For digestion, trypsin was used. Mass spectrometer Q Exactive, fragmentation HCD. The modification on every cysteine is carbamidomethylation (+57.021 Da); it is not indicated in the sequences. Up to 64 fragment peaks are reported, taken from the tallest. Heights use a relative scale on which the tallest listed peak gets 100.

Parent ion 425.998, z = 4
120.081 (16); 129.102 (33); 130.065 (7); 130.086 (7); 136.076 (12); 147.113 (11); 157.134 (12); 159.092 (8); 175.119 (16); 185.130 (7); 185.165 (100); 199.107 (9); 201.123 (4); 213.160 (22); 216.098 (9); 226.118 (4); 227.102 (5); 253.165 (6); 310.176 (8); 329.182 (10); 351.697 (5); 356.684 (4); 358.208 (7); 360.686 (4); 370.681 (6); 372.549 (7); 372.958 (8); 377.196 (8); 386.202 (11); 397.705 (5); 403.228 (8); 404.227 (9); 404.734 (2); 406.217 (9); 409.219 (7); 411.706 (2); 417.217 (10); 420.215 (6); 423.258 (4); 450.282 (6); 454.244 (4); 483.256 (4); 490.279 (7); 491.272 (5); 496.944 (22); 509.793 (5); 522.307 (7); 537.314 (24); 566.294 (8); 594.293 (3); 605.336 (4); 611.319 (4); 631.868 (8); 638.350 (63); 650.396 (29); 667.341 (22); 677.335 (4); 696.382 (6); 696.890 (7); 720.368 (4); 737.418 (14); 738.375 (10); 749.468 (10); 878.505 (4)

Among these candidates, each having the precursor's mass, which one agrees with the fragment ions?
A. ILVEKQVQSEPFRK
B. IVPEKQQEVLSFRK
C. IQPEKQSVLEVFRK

B: IVPEKQQEVLSFRK. b and y ions matched: 2 for A, 10 for B and 3 for C.

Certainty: very high, 99%
Fragment assignments: immonium F (120.081), y(1)-H2O (129.102), y(1)-NH3 (130.086), y(1) (147.113), a(2) (185.165), b(2) (213.160), y(12) 4+ (372.958), internal EKQ (386.202), b(7)-H2O 2+ (403.228), y(3) (450.282), internal PEKQ (483.256), y(12) 3+ (496.944), y(4) (537.314), y(10) 2+ (631.868), y(5) (650.396), y(11) 2+ (696.382), y(11) 2+ M+1 (696.890), y(6) (749.468), y(7) (878.505)